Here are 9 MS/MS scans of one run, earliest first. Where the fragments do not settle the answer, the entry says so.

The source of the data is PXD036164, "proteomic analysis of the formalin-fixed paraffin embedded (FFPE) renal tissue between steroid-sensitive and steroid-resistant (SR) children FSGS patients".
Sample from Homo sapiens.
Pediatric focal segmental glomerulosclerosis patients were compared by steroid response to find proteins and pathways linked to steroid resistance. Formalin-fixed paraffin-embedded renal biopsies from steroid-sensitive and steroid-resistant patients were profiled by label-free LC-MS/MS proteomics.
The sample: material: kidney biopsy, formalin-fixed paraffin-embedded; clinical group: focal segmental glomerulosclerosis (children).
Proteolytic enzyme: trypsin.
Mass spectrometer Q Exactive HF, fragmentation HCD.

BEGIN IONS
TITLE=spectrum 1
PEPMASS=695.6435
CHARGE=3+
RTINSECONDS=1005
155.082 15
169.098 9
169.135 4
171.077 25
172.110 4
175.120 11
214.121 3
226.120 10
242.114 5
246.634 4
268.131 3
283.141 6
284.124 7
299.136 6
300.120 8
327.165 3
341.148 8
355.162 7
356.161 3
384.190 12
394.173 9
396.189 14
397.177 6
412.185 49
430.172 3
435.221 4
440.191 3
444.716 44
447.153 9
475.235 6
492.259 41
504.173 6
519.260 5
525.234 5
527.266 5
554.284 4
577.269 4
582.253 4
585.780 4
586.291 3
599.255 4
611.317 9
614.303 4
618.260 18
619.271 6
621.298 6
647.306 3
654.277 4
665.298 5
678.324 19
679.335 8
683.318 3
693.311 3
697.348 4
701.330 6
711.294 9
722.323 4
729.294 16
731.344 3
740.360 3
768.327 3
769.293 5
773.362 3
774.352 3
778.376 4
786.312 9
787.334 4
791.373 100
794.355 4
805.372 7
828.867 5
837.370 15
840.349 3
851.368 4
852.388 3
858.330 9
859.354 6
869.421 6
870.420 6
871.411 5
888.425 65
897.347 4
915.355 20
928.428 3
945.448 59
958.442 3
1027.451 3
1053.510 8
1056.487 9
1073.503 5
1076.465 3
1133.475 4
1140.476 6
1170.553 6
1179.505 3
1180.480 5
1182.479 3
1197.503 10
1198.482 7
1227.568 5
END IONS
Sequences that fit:
  GP[Oxidation]P[Oxidation]GAP[Oxidation]GEM[Oxidation]GPQGPP[Oxidation]GEP[Oxidation]GFR: moderate
Fragment matches:
155.082 internal-GP
171.077 b2
175.120 y1
226.120 internal-PQ
242.114 internal-P[Oxidation]GA
246.634 y4++
268.131 internal-GPP[Oxidation]
283.141 internal-GPQ
284.124 b3
299.136 internal-GAP[Oxidation]G
300.120 internal-P[Oxidation]GE
341.148 b4
355.162 internal-P[Oxidation]P[Oxidation]GA
384.190 a5
394.173 b5-H2O
396.189 y7++
412.185 b5
444.716 y8++
447.153 internal-P[Oxidation]GEM[Oxidation]
475.235 y4-NH3
492.259 y4
525.234 b6
577.269 y11-NH3++
582.253 b7
585.780 y11++
614.303 y12++
621.298 y5
678.324 y6
711.294 b8
773.362 y7-H2O
774.352 y7-NH3
791.373 y7
805.372 y16-CH4SO++
828.867 y16-NH3++
837.370 y16++
858.330 b9
870.420 y8-H2O
871.411 y8-NH3
888.425 y8
897.347 b10-H2O
915.355 b10
928.428 y9-NH3
945.448 y9
1056.487 y10-NH3
1073.503 y10
1076.465 b12-CH4SO
1140.476 b12
1170.553 y11
1180.480 b13-NH3
1197.503 b13
1227.568 y12

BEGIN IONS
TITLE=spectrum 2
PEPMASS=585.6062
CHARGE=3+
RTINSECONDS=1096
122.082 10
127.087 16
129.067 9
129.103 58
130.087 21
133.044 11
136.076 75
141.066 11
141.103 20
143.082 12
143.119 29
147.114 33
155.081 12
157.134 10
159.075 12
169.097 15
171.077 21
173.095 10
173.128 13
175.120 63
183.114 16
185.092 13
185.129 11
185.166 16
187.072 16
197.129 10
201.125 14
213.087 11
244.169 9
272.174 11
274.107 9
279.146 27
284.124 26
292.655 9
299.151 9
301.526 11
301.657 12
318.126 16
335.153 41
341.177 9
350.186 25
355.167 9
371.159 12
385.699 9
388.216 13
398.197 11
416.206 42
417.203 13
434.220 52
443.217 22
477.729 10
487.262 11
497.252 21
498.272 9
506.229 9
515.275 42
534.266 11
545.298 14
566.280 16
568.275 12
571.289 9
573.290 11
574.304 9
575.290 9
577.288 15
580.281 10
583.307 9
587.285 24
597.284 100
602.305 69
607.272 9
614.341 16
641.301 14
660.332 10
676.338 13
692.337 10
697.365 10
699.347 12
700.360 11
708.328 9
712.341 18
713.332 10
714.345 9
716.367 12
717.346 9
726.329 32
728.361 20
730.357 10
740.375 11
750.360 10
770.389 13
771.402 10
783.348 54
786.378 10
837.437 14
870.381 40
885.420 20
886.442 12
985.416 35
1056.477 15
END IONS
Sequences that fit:
  [Formyl]-LHHVSPADSGEYVC[Carbamidomethyl]R: strong
Precursor error: +7.1 ppm
Backbone bonds with an ion: 13 of 14
Protein match: Basement membrane-specific heparan sulfate proteoglycan core protein (HSPG2, P98160)
Species: Homo sapiens
Fragment matches:
133.044 immonium C(cam)
136.076 immonium Y
141.103 internal-PA-CO
169.097 internal-PA
175.120 y1
185.092 internal-SP
187.072 internal-AD
274.107 internal-ADS
279.146 b2
284.124 internal-PAD
292.655 b5-H2O++
301.657 b5++
318.126 y2-NH3
335.153 y2
341.177 b6-H2O++
350.186 b6++
371.159 internal-SPAD
385.699 b7++
398.197 b3-H2O
416.206 b3
434.220 y3
443.217 b8++
477.729 b9-H2O++
515.275 b4
597.284 y4
602.305 b5
726.329 y5
783.348 y6
870.381 y7
885.420 b8
985.416 y8

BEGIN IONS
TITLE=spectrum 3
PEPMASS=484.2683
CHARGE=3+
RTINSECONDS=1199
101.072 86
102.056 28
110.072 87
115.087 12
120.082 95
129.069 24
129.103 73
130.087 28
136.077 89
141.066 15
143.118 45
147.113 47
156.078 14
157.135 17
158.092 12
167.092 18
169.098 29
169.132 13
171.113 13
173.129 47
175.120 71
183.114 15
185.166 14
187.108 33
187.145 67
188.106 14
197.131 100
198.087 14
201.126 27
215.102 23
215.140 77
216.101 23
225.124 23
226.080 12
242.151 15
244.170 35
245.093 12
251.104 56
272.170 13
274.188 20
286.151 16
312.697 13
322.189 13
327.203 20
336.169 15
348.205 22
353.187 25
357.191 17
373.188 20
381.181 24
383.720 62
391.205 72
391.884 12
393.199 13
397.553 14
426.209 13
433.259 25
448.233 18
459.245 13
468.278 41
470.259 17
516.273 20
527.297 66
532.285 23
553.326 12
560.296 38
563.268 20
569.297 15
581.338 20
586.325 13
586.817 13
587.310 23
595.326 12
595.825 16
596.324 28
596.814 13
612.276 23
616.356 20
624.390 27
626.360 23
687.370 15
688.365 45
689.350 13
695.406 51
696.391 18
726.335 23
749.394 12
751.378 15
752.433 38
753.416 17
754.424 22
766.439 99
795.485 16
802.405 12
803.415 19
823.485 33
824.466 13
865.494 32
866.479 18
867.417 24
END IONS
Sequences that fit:
  ELQNTVANLH[Carbamidomethyl]VR: weak
Fragment matches:
101.072 immonium Q
102.056 a1
110.072 immonium H
158.092 y1-NH3
175.120 y1
215.140 a2
225.124 b2-H2O
274.188 y2
348.205 y5++
353.187 b3-H2O
383.720 y6++
433.259 y7++
468.278 y3
532.285 y9-NH3++
595.825 y10-H2O++
596.324 y10-NH3++
695.406 y5
749.394 y6-NH3
766.439 y6
865.494 y7

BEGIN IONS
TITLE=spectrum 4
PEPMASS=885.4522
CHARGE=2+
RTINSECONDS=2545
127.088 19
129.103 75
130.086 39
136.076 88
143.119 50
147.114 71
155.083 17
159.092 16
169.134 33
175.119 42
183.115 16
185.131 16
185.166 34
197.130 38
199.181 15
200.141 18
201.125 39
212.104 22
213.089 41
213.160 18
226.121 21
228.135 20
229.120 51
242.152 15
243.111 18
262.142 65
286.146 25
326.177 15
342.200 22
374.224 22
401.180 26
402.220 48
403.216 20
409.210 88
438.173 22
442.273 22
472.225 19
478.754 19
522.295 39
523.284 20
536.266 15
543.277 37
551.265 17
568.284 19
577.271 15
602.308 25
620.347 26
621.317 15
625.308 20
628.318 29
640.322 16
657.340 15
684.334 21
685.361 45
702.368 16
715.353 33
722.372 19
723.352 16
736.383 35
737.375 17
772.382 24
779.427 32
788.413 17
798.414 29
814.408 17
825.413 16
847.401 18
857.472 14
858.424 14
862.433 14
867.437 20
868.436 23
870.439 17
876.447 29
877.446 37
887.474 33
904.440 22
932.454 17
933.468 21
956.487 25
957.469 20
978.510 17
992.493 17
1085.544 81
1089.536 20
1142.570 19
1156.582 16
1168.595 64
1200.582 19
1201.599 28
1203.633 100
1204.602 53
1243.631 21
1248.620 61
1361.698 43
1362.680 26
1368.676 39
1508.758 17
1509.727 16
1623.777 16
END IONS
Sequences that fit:
  K[Methyl]MGAPESGLAEYLFDK: strong
Precursor error: +10.9 ppm
Backbone bonds with an ion: 10 of 15
Protein match: Ferritin heavy chain (FTH1, P02794)
Species: Homo sapiens
Fragment matches:
129.103 y1-H2O
130.086 y1-NH3
136.076 immonium Y
147.114 y1
226.121 internal-GAP
242.152 internal-GLA
262.142 y2
374.224 a4
402.220 b4
409.210 y3
478.754 b10++
522.295 y4
543.277 b11++
628.318 b6
685.361 y5
715.353 b7
772.382 b8
814.408 y6
867.437 b9-H2O
868.436 b9-NH3
876.447 precursor-H2O++
956.487 b10
1085.544 b11
1142.570 y10
1248.620 b12
1361.698 b13
1368.676 y12
1508.758 b14
1623.777 b15

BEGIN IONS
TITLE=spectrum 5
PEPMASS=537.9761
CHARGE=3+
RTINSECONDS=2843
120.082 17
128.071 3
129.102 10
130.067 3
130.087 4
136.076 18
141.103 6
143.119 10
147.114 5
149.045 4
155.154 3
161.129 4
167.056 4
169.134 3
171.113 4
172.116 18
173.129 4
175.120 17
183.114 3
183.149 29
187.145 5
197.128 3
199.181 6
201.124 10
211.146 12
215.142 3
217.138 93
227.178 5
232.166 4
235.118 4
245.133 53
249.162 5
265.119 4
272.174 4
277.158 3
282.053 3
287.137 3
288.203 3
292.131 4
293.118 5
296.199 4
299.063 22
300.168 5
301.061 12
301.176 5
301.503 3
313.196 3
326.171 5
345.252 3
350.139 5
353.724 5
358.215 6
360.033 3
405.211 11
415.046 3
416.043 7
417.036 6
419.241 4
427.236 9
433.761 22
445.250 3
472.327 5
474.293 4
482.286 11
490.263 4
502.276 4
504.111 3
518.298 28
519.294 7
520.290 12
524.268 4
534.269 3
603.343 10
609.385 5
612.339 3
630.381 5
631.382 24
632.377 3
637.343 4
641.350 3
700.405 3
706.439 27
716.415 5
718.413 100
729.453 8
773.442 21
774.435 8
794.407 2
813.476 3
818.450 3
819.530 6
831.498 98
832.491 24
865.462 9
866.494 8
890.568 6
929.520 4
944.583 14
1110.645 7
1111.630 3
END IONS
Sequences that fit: none found

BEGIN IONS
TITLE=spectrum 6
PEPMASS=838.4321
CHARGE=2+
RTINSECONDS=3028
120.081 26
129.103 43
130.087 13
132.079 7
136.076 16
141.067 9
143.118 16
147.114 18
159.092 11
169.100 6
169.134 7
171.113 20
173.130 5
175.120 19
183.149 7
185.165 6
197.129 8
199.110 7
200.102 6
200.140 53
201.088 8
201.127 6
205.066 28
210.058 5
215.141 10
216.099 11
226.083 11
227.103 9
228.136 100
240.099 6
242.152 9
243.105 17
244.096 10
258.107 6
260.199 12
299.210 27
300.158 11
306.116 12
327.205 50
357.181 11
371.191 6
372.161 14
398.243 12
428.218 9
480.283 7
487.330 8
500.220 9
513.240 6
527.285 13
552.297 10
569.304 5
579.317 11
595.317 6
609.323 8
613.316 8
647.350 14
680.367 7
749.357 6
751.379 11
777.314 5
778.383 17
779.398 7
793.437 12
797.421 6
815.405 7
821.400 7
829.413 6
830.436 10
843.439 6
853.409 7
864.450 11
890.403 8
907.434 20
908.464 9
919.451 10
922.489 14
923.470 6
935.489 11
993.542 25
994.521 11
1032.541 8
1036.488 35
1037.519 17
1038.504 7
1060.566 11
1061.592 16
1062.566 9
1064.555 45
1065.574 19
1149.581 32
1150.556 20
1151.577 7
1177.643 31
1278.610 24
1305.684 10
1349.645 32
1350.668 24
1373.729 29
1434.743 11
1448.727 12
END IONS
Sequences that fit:
  K[Formyl]AVAEIEEMC[Carbamidomethyl]NILK: strong
Precursor error: +10.5 ppm
Backbone bonds with an ion: 11 of 13
Protein match: Glycine amidinotransferase, mitochondrial (GATM, P50440)
Species: Homo sapiens
Fragment matches:
129.103 a1
130.087 y1-NH3
147.114 y1
200.140 a2
228.136 b2
242.152 internal-AVA
260.199 y2
299.210 a3
300.158 internal-VAE
327.205 b3
398.243 b4
487.330 y4
527.285 b5
647.350 y5
751.379 y13-H2O++
778.383 y6
829.413 precursor-H2O++
890.403 y7-NH3
907.434 y7
1036.488 y8
1149.581 y9
1278.610 y10
1349.645 y11
1448.727 y12

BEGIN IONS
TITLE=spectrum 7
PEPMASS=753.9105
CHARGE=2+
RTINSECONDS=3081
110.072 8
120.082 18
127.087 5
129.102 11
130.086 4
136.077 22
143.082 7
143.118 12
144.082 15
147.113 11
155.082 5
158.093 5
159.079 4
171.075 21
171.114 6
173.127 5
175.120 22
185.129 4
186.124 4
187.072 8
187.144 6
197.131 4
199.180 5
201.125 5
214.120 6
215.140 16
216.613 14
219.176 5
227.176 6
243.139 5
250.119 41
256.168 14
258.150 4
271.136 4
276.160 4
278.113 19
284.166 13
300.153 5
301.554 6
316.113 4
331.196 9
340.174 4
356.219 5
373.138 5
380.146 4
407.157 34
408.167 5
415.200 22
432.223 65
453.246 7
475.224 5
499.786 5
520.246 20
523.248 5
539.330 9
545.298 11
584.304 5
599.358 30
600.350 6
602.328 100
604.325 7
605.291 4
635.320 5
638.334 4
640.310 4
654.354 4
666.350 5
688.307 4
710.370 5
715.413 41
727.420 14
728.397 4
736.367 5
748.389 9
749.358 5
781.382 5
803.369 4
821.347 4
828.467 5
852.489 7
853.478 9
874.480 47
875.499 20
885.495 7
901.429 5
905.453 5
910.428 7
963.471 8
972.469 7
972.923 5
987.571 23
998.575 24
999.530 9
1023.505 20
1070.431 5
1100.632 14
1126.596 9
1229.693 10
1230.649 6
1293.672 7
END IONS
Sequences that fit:
  [Carbamidomethyl]-GYELLFQPEVVR: moderate
Fragment matches:
120.082 immonium F
136.077 immonium Y
158.093 y1-NH3
175.120 y1
250.119 a2
278.113 b2
356.219 internal-ELL
407.157 b3
520.246 b4
599.358 y5
710.370 y6-NH3
727.420 y6
874.480 y7
987.571 y8
1100.632 y9
1229.693 y10

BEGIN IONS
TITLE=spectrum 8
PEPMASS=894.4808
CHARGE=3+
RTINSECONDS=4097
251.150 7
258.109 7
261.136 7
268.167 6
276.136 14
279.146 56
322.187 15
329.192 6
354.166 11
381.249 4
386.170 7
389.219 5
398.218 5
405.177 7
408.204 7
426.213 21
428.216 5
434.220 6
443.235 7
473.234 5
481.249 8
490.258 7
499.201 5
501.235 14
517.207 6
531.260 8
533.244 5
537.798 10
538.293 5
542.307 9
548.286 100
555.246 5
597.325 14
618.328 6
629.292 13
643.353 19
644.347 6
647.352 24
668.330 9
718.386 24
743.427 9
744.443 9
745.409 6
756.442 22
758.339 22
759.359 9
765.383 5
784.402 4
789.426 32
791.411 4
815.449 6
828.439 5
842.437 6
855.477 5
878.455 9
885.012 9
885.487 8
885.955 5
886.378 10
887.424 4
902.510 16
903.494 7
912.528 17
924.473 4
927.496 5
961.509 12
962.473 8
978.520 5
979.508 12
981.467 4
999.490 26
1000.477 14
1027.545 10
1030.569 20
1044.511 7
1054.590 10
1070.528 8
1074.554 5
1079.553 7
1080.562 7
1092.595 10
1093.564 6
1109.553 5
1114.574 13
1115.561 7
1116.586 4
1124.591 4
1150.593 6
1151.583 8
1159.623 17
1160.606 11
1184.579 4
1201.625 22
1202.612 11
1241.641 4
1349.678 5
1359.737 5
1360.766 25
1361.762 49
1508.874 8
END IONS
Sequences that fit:
  [Carbamidomethyl]-IPADVDPLTITSSLSSDGVLTVNGPR: weak
  IPADVD[Carbamidomethyl]PLTITSSLSSDGVLTVNGPR: very weak
Too few site-determining ions to place the modification firmly.
Fragment matches (first sequence):
268.167 b2
329.192 y3
426.213 y4-NH3
443.235 y4
542.307 y5
643.353 y6
668.330 b6
756.442 y7
765.383 b7
878.455 b8
912.528 y9
961.509 b9-H2O
979.508 b9
1027.545 y10
1092.595 b10
1114.574 y11
1184.579 y12-NH3
1201.625 y12
1349.678 b13-H2O

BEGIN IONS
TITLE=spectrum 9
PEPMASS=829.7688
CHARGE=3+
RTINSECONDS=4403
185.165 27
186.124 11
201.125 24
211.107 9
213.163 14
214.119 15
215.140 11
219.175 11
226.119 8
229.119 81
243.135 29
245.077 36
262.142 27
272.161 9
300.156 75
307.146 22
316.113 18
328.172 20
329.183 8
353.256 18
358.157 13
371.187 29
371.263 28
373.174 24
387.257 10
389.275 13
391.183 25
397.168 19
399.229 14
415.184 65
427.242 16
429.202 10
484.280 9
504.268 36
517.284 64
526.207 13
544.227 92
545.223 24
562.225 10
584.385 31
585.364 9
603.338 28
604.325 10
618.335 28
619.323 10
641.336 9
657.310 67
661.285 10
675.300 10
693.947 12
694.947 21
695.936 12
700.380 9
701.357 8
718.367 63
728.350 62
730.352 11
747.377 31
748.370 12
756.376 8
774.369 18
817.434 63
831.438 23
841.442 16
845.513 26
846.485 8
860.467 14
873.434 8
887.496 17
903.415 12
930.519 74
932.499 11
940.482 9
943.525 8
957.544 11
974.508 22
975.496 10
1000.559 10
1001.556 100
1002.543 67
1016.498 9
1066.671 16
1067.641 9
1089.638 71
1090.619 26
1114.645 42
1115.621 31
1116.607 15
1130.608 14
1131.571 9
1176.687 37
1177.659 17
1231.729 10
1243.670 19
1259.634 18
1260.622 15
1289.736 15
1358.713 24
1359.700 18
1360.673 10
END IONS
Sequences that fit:
  LVSDEMVVELIEK[Formyl]NLETPLC[Carbamidomethyl]K: weak
Fragment matches:
185.165 a2
213.163 b2
307.146 y2
517.284 y4
618.335 y5
675.300 b6
730.352 y6-NH3
747.377 y6
756.376 b7-H2O
774.369 b7
860.467 y7
873.434 b8
974.508 y8
1130.608 y9
1259.634 y10